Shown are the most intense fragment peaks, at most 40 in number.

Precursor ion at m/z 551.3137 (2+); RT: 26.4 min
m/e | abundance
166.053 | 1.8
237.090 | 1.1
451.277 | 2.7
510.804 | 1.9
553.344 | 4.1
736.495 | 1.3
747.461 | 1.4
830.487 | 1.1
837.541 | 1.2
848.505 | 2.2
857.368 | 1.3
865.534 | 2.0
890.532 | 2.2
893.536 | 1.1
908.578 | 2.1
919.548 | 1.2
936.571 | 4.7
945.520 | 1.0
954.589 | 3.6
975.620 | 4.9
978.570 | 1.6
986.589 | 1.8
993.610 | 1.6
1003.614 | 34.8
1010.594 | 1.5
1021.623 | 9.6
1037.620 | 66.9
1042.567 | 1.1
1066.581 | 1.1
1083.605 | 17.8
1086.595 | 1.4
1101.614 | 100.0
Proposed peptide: RPRIAGITAM[+15.9949]
How sure: 0.90
Mods: oxidation on M10
Formula: C46H84N16O13S
Theoretical neutral mass: 1100.6124 Da
Precursor error: +0.4 ppm
Intensity explained: 42%
Cleavages seen: 3 of 9
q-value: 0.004
Protein: Conserved oligomeric Golgi complex subunit 2 (COG2, Q14746)
Residues: 197-206
Organism: Homo sapiens
Explained peaks: y1 (166.053) | y2 (237.090) | b7-NH3 (747.461) | a8 (837.541) | b8-NH3 (848.505) | b8 (865.534) | a9 (908.578) | b9-NH3 (919.548) | b9 (936.571) | y9 (945.520) | parent (1101.614)

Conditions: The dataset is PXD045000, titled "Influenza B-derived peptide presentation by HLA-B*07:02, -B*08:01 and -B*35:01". Organism(s): Homo sapiens. Experimental condition: strain: C1R.B*07:02; material: B-lymphoblastoid cells; genotype: transfected with HLA-B*07:02; treatment: uninfected; extract: HLA class I peptides immunopurified with W6/32 antibody; fraction: pool 7. No protease was added before measurement. For these measurements the instrument was Q Exactive.